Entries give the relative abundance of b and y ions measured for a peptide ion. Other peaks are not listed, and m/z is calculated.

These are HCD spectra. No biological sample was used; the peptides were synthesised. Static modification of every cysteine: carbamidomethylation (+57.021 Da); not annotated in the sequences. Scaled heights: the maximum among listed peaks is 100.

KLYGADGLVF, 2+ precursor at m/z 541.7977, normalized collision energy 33
166.0863 100 y1+
242.1863 1 b2+
265.1547 12 y2+
405.2496 2 b3+
533.3082 6 b5+
648.3351 5 b6+
705.3566 19 b7+
818.4407 53 b8+
917.5091 29 b9+

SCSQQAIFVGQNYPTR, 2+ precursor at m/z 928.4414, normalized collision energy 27
248.0699 14 b2+
373.2194 24 y3+
536.2827 8 y4+
591.2191 9 b5+
662.2562 13 b6+
775.3403 7 b7+
778.3842 9 y6+
835.4057 73 y7+
934.4741 37 y8+
1021.4772 11 b9+
1081.5425 100 y9+
1194.6266 36 y10+
1265.6637 40 y11+
1393.7223 20 y12+

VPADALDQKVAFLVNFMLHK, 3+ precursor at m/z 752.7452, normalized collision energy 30
147.1128 29 y1+
197.1284 43 b2+
268.1656 25 b3+
284.1717 40 y2+
383.1925 17 b4+
397.2558 16 y3+
469.7507 39 b9++
501.2837 13 y8++
519.2849 39 b10++
554.8035 20 b11++
567.3137 23 b6+
574.8179 18 y9++
610.3364 21 y10++
675.3647 28 y5+
682.3406 29 b7+
684.8797 24 b13++
787.9474 17 y13++
789.4076 93 y6+
810.3992 15 b8+
845.4609 22 y14++
888.4760 100 y7+
902.0029 31 y15++
937.5215 33 y16++
938.4942 40 b9+
995.0350 57 y17++
1001.5601 44 y8+
1030.5535 95 y18++
1079.0798 62 y19++
1148.6285 61 y9+
1219.6656 65 y10+
1318.7340 26 y11+

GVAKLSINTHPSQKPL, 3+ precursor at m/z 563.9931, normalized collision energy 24
132.1019 2 y1+
157.0972 13 b2+
228.1343 6 b3+
229.1547 100 y2+
335.2001 12 y6++
356.2292 6 b4+
357.2496 7 y3+
403.7296 7 y7++
454.2534 2 y8++
469.3133 13 b5+
511.2931 53 b10++
556.3453 3 b6+
567.8170 4 y10++
572.3402 4 y5+
603.3355 4 b12++
611.3329 29 y11++
667.3647 8 b13++
667.8750 51 y12++
669.3930 65 y6+
731.4122 62 b14++
731.9225 81 y13++
767.4410 13 y14++
783.4723 3 b8+
884.5200 9 b9+
1021.5789 8 b10+

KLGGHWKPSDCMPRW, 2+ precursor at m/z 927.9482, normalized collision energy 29
458.2510 11 y3+
493.2881 24 b5+
679.3674 39 b6+
749.3221 39 y5+
750.3372 15 y11++
778.8479 5 y12++
807.4624 38 b7+
825.9032 14 b14++
863.9007 22 y14++
1048.4338 100 y8+
1106.5741 21 b10+
1176.5288 33 y9+
1362.6082 17 y10+
1397.6453 4 b12+

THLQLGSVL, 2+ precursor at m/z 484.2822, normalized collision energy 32
132.1019 100 y1+
231.1703 27 y2+
239.1139 50 b2+
240.6319 3 b4++
297.1739 3 b5++
318.2024 1 y3+
325.6847 5 b6++
352.1979 60 b3+
369.2007 7 b7++
375.2238 1 y4+
480.2565 82 b4+
488.3079 1 y5+
593.3406 46 b5+
650.3621 35 b6+
737.3940 64 b7+
836.4625 11 b8+

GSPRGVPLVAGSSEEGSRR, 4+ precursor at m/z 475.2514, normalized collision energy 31
145.0608 2 b2+
175.1190 6 y1+
238.1404 3 y4++
277.6559 2 b6++
302.6617 3 y5++
326.1823 17 b7++
382.7243 9 b8++
410.6990 3 y7++
432.2585 6 b9++
448.9004 2 y13+++
454.2150 8 y8++
455.2361 2 b5+
467.7771 1 b10++
475.2736 23 y4+
482.7258 58 y9++
518.2443 100 y10++
554.3045 17 b6+
567.7785 51 y11++
585.3150 5 y17+++
604.3162 1 y5+
624.3206 9 y12++
672.8469 5 y13++
764.4413 33 b8+
863.5098 3 b9+